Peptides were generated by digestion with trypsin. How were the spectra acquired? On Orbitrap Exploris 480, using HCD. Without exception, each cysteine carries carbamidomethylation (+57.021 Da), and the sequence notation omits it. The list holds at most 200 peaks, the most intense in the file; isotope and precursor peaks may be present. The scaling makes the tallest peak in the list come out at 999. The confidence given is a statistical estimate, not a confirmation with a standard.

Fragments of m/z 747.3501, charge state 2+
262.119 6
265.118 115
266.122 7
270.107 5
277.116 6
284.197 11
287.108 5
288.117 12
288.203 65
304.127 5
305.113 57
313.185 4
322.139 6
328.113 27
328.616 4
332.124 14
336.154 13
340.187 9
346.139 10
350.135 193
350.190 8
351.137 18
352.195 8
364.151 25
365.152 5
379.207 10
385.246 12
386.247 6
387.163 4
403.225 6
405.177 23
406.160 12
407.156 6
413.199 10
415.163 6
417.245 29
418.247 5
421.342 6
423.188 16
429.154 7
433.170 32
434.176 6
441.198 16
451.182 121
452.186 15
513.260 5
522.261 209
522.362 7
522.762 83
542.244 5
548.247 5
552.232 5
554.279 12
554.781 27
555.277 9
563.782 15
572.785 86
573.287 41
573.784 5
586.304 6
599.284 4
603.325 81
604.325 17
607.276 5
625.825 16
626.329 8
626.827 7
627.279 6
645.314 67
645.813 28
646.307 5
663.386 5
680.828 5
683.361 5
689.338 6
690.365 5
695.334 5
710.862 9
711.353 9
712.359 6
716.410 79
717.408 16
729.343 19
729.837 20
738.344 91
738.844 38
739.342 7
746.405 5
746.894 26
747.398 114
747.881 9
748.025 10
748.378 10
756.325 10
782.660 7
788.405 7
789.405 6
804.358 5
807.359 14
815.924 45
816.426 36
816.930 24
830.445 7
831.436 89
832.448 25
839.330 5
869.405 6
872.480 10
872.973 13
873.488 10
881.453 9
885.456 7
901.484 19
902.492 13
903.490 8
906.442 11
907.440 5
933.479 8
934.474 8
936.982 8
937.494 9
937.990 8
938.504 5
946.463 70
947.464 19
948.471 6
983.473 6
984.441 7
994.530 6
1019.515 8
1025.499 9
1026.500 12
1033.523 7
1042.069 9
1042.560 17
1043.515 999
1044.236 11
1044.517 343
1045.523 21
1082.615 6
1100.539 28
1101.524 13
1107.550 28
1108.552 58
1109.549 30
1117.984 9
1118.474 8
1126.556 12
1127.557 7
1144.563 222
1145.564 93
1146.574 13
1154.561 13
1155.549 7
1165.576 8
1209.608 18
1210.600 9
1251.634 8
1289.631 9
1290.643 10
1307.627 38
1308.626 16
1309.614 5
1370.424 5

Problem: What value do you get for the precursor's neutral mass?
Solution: Multiplying (m/z − 1.00728) by 2 gives a neutral mass of 1492.686 Da.

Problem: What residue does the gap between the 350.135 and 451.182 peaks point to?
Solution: Peak-to-peak difference 101.047; matches threonine (T), residue mass 101.048.

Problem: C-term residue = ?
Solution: R (arginine).

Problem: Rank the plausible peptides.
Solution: DAYTPDDIWELR
P(correct): 99%

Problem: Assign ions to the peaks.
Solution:
288.203  y2
417.245  y3
603.325  y4
716.410  y5
831.436  y6
946.463  y7
1043.515  y8
522.261  y8++
1144.563  y9
572.785  y9++
1307.627  y10
350.135  b3
451.182  b4
586.304  y4-NH3
1025.499  y8-H2O
513.260  y8-H2O++
1126.556  y9-H2O
563.782  y9-H2O++
645.314  y10-H2O++
680.828  y11-H2O++
332.124  b3-H2O
433.170  b4-H2O
322.139  a3
423.188  a4
738.344  p-H2O++
265.118  int(YT)
328.113  int(PDD)
336.154  int(AYT)
441.198  int(PDDI)
627.279  int(PDDIW)
756.325  int(PDDIWE)
266.122  int(YT) isotope
351.137  b3 isotope
418.247  y3 isotope
434.176  b4-H2O isotope
452.186  b4 isotope
522.762  y8++ isotope
573.287  y9++ isotope
573.784  y9++ 2nd isotope
604.325  y4 isotope
645.813  y10-H2O++ isotope
717.408  y5 isotope
738.844  p-H2O++ isotope
739.342  p-H2O++ 2nd isotope
947.464  y7 isotope
948.471  y7 2nd isotope
1044.517  y8 isotope
1045.523  y8 2nd isotope
1127.557  y9-H2O isotope
1145.564  y9 isotope
1146.574  y9 2nd isotope
1308.626  y10 isotope
Probably mixed in: GIITPEMEYVALR (2+, m/z 746.40): b3 284.197, b4 385.246, y7 881.453, y9 1107.550